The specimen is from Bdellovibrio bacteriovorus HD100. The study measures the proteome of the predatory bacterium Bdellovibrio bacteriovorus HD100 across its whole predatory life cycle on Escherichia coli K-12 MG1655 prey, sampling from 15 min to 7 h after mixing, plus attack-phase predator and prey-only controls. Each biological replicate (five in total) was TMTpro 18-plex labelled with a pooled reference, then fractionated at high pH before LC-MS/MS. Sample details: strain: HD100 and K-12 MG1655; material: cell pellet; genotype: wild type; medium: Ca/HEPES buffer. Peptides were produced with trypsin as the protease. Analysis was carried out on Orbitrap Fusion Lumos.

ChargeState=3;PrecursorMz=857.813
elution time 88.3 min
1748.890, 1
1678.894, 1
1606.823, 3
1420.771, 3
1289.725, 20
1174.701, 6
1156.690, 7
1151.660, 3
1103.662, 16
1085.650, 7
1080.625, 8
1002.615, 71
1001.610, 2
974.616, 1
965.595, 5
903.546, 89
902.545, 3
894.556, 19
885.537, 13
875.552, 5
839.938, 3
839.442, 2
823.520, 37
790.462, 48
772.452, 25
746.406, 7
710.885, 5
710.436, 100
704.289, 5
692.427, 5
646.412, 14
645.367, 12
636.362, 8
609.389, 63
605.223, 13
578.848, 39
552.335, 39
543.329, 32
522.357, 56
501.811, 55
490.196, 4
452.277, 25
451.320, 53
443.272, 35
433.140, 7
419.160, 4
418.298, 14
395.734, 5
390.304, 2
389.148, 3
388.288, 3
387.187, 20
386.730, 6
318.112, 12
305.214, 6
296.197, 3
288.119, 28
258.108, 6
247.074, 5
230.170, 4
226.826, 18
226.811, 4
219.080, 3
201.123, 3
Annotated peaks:
- y1, 451.320
- y2, 522.357
- y3, 609.389
- y4, 710.436
- y5, 823.520
- y6, 894.556
- y7, 965.595
- y8, 1080.625
- y9, 1151.660
- b1, 418.298
- b3, 646.412
- b5, 790.462
- b6, 903.546
- b7, 1002.615
- b8, 1103.662
- b9, 1174.701
- b10, 1289.725
- b11, 1420.771
- b13, 1606.823
- b15, 1748.890
- y4-H2O, 692.427
- b5-H2O, 772.452
- b6-H2O, 885.537
- b8-H2O, 1085.650
- b9-H2O, 1156.690
- a1, 390.304
- a6, 875.552
- a7, 974.616
- int. SI, 201.123
- int. DM-CO, 219.080
- int. DM, 247.074
- int. ADA, 258.108
- int. TAD, 288.119
- int. ADM, 318.112
- int. VTAD, 387.187
- int. ADMA, 389.148
- int. TADM, 419.160
- int. DMAD, 433.140
- cleaved tag, 305.214
Peptide: (tmtpro)-ILDGSIVTADMADAAITSAK(tmtpro) - firm, 99%
Calculated monoisotopic mass: 2570.4122 Da; Share of listed intensity explained: 70%; Cleavages seen: 17 of 19; Protein: Cell wall surface anchor family protein (Bd2872, Q6MJA9); Protein positions: 352-371; Taxon: Bdellovibrio bacteriovorus